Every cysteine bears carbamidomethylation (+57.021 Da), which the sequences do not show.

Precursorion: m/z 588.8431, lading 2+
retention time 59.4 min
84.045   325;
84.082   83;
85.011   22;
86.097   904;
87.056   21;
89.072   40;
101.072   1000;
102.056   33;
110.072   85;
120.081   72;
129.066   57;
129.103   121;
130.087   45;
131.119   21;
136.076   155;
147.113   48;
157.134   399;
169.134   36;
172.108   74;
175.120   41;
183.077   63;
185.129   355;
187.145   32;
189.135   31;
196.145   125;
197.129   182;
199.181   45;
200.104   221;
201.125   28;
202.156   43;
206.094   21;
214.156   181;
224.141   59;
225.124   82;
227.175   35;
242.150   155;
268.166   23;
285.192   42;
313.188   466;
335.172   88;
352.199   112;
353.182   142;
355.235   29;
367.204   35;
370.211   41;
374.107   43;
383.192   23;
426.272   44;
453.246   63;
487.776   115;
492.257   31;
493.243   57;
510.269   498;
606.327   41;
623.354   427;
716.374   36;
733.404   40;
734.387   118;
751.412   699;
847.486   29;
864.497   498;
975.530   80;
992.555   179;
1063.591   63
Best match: LAQIQLGTYR[Methyl]
Estimated probability: 0.90
Lower-ranked matches: none in contention
Modified residues: methylation on R10 | Molecular formula: C53H89N15O15 | Monoisotopic mass: 1175.6663 Da | Precursor error: +4.6 ppm | Explained intensity: 81% | Backbone bonds with an ion: 9 of 9 | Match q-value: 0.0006 | Order taken from the database: none
Peak labels:
84.05	imm. Q-NH3
86.10	imm. L/I
101.07	imm. Q
136.08	imm. Y
157.13	a_2+
172.11	y_1-NH3+
185.13	b_2+
189.14	y_1+
200.10	internal AQ
214.16	internal QI-CO
242.15	internal QI
285.19	a_3+
313.19	b_3+
335.17	y_2-NH3+
352.20	y_2+
355.24	internal IQL
367.20	y_6-H2O++
370.21	internal QIQ
426.27	b_4+
453.25	y_3+
487.78	y_8-H2O++
492.26	y_4-H2O+
493.24	y_4-NH3+
510.27	y_4+
606.33	y_5-NH3+
623.35	y_5+
733.40	y_6-H2O+
734.39	y_6-NH3+
751.41	y_6+
864.50	y_7+
975.53	y_8-NH3+
992.56	y_8+
1063.59	y_9+

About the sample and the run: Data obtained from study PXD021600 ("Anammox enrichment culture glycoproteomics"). Organisms in this study: Candidatus Kuenenia stuttgartensis and Candidatus Brocadia sapporoensis. The sample: material: enrichment culture biomass. Enzymatic digestion was performed using trypsin. Mass spectrometer Q Exactive, fragmentation HCD.